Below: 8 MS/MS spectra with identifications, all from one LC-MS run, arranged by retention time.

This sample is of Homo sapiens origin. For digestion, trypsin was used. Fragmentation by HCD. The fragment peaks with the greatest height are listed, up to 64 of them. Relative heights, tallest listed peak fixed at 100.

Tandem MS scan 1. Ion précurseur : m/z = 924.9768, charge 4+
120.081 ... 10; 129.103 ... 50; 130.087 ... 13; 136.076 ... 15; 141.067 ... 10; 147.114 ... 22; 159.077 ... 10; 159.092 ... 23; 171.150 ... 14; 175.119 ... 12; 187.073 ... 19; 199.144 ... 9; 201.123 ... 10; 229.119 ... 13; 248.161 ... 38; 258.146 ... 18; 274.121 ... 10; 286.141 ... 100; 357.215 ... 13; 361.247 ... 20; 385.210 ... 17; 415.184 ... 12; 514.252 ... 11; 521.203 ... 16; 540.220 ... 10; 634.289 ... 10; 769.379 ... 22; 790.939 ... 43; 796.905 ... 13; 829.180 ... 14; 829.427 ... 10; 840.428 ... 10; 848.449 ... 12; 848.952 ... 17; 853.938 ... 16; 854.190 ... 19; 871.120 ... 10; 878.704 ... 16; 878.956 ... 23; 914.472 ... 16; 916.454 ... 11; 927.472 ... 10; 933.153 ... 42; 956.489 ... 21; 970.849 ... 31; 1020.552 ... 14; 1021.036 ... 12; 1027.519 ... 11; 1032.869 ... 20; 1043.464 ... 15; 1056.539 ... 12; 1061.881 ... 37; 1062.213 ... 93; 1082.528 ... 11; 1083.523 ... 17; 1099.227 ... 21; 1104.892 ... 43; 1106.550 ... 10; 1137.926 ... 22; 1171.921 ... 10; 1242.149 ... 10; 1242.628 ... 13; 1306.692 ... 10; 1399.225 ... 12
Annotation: 129.103 = y1-H2O; 130.087 = y1-NH3; 136.076 = imm. Y; 147.114 = y1; 159.077 = a2; 159.092 = imm. W; 171.150 = int. VV-CO; 187.073 = b2; 199.144 = int. VV; 201.123 = int. SL; 229.119 = int. VE; 248.161 = y2; 258.146 = a3; 274.121 = int. SW; 286.141 = b3; 357.215 = a4; 361.247 = y3; 385.210 = b4; 514.252 = b5; 790.939 = y14²⁺; 848.449 = y15²⁺; 848.952 = y15²⁺ iso1; 871.120 = y23³⁺; 933.153 = y25³⁺; 956.489 = y17²⁺; 970.849 = y26³⁺; 1020.552 = y18²⁺; 1032.869 = y27³⁺; 1061.881 = y28³⁺; 1062.213 = y28³⁺ iso1; 1104.892 = y29³⁺; 1137.926 = y30³⁺; 1242.149 = y22²⁺; 1399.225 = y25²⁺
Call: ADVVESWIGEKENSLKTDDYGRDLSSVQTLLTK
Probability: 99%
Other candidates: none close
Formula: C160H258N42O58
Precursor error: +6.8 ppm
Organism: Homo sapiens

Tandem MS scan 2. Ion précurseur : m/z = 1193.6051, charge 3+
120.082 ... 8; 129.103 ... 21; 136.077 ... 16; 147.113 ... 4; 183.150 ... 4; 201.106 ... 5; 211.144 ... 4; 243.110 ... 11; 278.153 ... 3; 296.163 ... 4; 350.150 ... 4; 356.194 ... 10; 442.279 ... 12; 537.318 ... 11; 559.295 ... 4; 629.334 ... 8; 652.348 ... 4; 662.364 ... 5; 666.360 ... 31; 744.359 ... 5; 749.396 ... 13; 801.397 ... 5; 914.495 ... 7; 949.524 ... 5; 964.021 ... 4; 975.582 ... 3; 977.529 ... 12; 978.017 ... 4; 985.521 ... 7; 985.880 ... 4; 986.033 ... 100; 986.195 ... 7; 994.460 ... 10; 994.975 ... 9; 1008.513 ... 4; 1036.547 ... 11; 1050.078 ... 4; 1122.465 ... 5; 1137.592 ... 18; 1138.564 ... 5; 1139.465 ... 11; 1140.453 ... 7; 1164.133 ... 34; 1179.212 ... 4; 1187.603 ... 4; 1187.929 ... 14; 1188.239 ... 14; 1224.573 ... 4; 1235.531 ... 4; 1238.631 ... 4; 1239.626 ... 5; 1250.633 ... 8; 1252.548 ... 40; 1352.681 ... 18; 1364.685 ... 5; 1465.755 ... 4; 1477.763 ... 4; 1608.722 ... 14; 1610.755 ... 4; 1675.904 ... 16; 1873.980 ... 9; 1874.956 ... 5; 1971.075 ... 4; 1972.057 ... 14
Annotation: 120.082 = imm. F; 136.077 = imm. Y; 183.150 = int. IP-CO; 211.144 = int. IP; 296.163 = int. PPT; 442.279 = y4; 652.348 = int. PMKPPT; 662.364 = y6; 749.396 = y7; 949.524 = y9; 977.529 = y19-NH3²⁺; 986.033 = y19²⁺; 1036.547 = y10; 1050.078 = y20²⁺; 1137.592 = y11; 1139.465 = b10; 1164.133 = y22²⁺; 1187.603 = precursor-H2O³⁺; 1187.929 = precursor-NH3³⁺; 1235.531 = b11-NH3; 1238.631 = y12; 1239.626 = y12 iso1; 1252.548 = b11; 1352.681 = y13; 1465.755 = y14; 1608.722 = b14; 1675.904 = y16; 1873.980 = y18; 1971.075 = y19
Call: (-17.03)-QFSYDGTDKNIPMKPPTPLLNTTSSLSGYPLGR
Probability: 90%
Other candidates: none close
Formula: C160H248N40O51S
Precursor error: +4.8 ppm
Organism: Homo sapiens

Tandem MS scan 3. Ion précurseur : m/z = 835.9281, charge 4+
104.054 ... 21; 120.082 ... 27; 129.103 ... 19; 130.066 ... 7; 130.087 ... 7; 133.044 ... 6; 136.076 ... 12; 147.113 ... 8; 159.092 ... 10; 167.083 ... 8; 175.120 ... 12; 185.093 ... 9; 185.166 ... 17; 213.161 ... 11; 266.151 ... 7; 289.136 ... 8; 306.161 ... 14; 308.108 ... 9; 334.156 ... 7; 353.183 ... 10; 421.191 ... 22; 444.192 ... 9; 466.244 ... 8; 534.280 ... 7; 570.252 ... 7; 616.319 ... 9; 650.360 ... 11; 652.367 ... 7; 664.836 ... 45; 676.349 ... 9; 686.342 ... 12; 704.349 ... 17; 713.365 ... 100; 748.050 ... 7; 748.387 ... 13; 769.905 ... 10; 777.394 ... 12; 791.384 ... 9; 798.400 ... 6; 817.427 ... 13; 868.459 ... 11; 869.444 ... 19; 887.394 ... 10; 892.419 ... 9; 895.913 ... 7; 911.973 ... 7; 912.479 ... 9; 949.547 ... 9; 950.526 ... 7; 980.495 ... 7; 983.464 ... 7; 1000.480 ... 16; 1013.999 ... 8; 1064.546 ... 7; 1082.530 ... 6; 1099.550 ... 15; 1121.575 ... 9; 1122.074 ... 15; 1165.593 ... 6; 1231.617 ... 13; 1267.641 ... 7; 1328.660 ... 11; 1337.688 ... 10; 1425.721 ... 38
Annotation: 104.054 = imm. M; 120.082 = imm. F; 133.044 = imm. C(cam); 167.083 = int. SP-H2O; 175.120 = y1; 185.093 = int. SP; 185.166 = a2; 213.161 = b2; 308.108 = int. C(+57.02)F; 421.191 = int. C(+57.02)FL; 444.192 = int. PSVC(+57.02); 534.280 = int. C(+57.02)FLI; 570.252 = int. PTGNEA; 616.319 = y11²⁺; 664.836 = y12²⁺; 704.349 = y13-H2O²⁺; 713.365 = y13²⁺; 748.050 = y20³⁺; 748.387 = y20³⁺ iso1; 769.905 = y14²⁺; 777.394 = y7; 798.400 = b8; 869.444 = b9; 892.419 = y8; 983.464 = b10-NH3; 1000.480 = b10; 1064.546 = y19-NH3²⁺; 1082.530 = b11-NH3; 1099.550 = b11; 1121.575 = y20²⁺; 1122.074 = y20²⁺ iso1; 1231.617 = y11; 1328.660 = y12; 1425.721 = y13
Call: VISPTGNEAMVPSVC(+57.02)FLIPPPNKDAIEMASR
Probability: 90%
Other candidates: none close
Formula: C146H238N38O45S3
Precursor error: +5.0 ppm
Organism: Homo sapiens

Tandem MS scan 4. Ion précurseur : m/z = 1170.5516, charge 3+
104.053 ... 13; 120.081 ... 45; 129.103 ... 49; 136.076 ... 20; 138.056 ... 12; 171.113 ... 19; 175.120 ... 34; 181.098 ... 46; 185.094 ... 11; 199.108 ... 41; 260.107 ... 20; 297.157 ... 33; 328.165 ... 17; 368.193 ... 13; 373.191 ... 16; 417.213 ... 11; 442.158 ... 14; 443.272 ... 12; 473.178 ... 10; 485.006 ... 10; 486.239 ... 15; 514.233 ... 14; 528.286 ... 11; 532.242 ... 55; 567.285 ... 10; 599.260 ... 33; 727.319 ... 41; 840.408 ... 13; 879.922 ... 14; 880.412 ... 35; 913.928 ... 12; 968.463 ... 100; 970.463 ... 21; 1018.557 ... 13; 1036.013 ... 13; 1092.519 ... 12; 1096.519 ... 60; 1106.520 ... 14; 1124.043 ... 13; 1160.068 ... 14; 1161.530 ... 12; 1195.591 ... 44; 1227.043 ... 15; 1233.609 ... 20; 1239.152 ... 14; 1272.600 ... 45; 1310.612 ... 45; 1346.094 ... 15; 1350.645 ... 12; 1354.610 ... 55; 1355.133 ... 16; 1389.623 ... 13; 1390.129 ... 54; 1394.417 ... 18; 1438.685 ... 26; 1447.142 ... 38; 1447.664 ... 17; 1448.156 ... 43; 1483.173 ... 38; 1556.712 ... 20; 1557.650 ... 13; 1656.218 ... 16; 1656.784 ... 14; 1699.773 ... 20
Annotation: 104.053 = imm. M; 120.081 = imm. F; 136.076 = imm. Y; 171.113 = int. PT-CO; 175.120 = y1; 181.098 = int. PT-H2O; 185.094 = int. SP; 199.108 = int. PT; 260.107 = int. MQ; 417.213 = int. PTFA; 528.286 = b5-H2O; 532.242 = int. PTFAD; 599.260 = y4; 727.319 = y5; 840.408 = y6; 913.928 = y15²⁺; 968.463 = y8; 970.463 = y16²⁺; 1096.519 = y9; 1106.520 = y19²⁺; 1195.591 = y10; 1272.600 = y22²⁺; 1310.612 = y11; 1389.623 = y24²⁺; 1438.685 = y12; 1447.142 = y25²⁺; 1447.664 = b27-NH3²⁺; 1448.156 = b27-NH3²⁺ iso1
Call: ISPTFADAYSNMGNTLKEMQDVQGALQC(+57.02)YTR
Probability: 99%
Other candidates: none close
Formula: C149H233N41O51S3
Precursor error: +7.6 ppm
Organism: Homo sapiens

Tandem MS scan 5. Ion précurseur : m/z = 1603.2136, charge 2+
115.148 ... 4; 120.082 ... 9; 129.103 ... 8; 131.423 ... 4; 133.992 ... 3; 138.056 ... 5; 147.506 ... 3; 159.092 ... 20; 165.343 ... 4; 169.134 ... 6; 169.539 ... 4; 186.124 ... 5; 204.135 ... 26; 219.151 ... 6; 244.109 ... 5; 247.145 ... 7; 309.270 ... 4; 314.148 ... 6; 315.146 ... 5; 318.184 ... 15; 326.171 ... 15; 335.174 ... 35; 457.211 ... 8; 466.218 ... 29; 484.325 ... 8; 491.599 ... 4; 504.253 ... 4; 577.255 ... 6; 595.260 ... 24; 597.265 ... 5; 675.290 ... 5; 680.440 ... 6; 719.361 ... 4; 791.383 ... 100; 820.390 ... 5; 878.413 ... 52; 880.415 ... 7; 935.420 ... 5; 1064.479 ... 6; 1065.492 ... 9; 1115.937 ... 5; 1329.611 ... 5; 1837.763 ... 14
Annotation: 120.082 = imm. F; 129.103 = y1-H2O; 159.092 = imm. W; 186.124 = y2-H2O; 204.135 = y2; 219.151 = a2; 244.109 = int. WG; 247.145 = b2; 315.146 = int. AWG; 318.184 = b3; 326.171 = int. PVE; 335.174 = y3; 457.211 = int. PVEM; 466.218 = y4; 577.255 = y5-H2O; 595.260 = y5; 791.383 = y7; 878.413 = y8; 1837.763 = y17
Call: VFAWGMGTNYQLGTGQDEDAWSPVEMMGK
Probability: 90%
Other candidates: none close
Formula: C141H205N35O45S3
Precursor error: +4.2 ppm
Organism: Homo sapiens

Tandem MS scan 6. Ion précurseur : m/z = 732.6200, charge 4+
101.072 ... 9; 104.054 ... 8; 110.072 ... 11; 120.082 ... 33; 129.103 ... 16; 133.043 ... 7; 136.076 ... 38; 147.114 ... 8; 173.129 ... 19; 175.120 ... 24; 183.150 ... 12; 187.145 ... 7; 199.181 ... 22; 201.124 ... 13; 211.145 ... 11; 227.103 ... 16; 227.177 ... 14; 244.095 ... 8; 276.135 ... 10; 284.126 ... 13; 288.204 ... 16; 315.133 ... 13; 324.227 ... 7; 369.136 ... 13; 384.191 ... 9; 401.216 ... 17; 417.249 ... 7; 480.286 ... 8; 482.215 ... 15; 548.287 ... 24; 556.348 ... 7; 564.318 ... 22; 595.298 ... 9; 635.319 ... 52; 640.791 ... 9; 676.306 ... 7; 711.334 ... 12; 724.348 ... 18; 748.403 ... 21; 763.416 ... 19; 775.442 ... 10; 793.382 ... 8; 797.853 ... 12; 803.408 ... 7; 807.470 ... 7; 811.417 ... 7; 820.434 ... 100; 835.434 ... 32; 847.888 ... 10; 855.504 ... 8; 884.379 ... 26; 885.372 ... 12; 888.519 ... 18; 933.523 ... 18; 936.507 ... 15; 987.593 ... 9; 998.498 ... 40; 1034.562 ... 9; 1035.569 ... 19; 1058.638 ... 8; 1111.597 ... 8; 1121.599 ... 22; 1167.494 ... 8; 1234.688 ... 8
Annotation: 101.072 = imm. Q; 110.072 = imm. H; 120.082 = imm. F; 133.043 = imm. C(cam); 173.129 = int. IS-CO; 175.120 = y1; 199.181 = int. IL-CO; 201.124 = int. IS; 227.103 = int. PE; 227.177 = int. IL; 244.095 = int. QD; 284.126 = int. PEG; 288.204 = y2; 315.133 = int. AQD; 369.136 = b3; 417.249 = y3; 482.215 = b4; 564.318 = y4; 595.298 = b5; 640.791 = b11²⁺; 676.306 = b12²⁺; 724.348 = b6; 763.416 = y6; 797.853 = b14²⁺; 803.408 = y7-NH3; 820.434 = y7; 884.379 = b7; 933.523 = y8; 1034.562 = y9; 1121.599 = y10; 1167.494 = b10; 1234.688 = y11
Call: AC(+57.02)HILEC(+57.02)PEGLAQDVISTIGQAFELR
Probability: 99%
Other candidates: none close
Formula: C126H203N35O41S2
Precursor error: +6.5 ppm
Organism: Homo sapiens

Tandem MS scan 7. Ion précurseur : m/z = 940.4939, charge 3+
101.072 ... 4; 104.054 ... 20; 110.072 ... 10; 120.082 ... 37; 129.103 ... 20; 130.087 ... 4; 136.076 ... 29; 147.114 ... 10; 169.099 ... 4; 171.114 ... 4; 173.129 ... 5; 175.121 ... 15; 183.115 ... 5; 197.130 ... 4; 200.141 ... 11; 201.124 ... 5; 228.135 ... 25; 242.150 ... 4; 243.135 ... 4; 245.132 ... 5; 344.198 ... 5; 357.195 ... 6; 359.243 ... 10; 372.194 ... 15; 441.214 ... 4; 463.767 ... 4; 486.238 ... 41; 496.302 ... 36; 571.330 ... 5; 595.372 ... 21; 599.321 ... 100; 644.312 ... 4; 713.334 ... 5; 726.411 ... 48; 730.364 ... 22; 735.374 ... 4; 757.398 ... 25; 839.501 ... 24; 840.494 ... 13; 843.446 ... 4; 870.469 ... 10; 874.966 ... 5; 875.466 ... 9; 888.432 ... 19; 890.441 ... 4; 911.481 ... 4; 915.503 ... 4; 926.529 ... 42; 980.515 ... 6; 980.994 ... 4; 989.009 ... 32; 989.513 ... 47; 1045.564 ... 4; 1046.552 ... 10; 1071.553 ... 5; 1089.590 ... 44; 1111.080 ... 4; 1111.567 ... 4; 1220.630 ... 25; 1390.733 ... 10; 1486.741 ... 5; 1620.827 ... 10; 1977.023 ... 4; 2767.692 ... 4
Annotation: 101.072 = imm. Q; 104.054 = imm. M; 110.072 = imm. H; 120.082 = imm. F; 136.076 = imm. Y; 171.114 = int. GL; 173.129 = int. SI-CO; 175.121 = y1; 183.115 = int. SI-H2O; 200.141 = int. IN-CO; 201.124 = int. SI; 228.135 = int. IN; 245.132 = int. LM; 344.198 = a3; 357.195 = int. PMK; 359.243 = y3; 372.194 = b3; 463.767 = y8²⁺; 486.238 = b4; 496.302 = y4; 571.330 = a5; 595.372 = y5; 599.321 = b5; 644.312 = int. PMKETG; 713.334 = b6-NH3; 726.411 = y6; 730.364 = b6; 735.374 = b13-NH3²⁺; 839.501 = y7; 843.446 = b7; 874.966 = y15²⁺; 875.466 = y15²⁺ iso1; 926.529 = y8; 980.515 = y17-NH3²⁺; 989.009 = y17²⁺; 989.513 = y17²⁺ iso1; 1045.564 = y18²⁺; 1071.553 = b9; 1089.590 = y9; 1111.080 = y19²⁺; 1220.630 = y10; 1390.733 = y12; 1486.741 = b13; 1620.827 = y14; 1977.023 = y17
Call: (-17.03)-QFINLMLPMKETGLMYSIMVHALR
Probability: 99%
Other candidates: none close
Formula: C128H207N31O32S4
Precursor error: +6.8 ppm
Organism: Homo sapiens

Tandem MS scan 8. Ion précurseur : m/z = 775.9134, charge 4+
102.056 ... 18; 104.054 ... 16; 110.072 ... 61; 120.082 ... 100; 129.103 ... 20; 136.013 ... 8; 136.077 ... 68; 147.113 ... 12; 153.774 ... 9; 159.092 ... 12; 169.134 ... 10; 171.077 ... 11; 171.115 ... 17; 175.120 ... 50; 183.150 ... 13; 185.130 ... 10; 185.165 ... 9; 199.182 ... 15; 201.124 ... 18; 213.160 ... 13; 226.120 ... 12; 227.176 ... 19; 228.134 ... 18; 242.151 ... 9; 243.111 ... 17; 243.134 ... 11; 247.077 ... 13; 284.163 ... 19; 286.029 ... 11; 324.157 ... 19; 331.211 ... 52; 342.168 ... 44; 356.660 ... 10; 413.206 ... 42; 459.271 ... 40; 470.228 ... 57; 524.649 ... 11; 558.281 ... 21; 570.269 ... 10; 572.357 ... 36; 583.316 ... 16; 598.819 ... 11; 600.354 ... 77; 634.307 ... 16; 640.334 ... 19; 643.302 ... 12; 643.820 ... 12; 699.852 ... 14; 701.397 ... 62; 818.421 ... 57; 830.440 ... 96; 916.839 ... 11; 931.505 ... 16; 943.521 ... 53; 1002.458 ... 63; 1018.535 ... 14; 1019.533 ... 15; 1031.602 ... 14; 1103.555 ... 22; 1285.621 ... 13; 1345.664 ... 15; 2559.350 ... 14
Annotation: 102.056 = imm. E; 175.120 = y1; 201.124 = b2; 228.134 = int. GLG; 331.211 = y3; 459.271 = y4; 572.357 = y5; 701.397 = y6; 830.440 = y7; 943.521 = y8; 1002.458 = b10; 1103.555 = y9; 1285.621 = b13-H2O; 1345.664 = y11
Call: LSDC(+57.02)GLGDLAITSLLLLNQC(+57.02)LEELQGVR
Probability: 90%
Other candidates: none close
Formula: C132H226N36O45S2
Precursor error: +9.7 ppm
Organism: Homo sapiens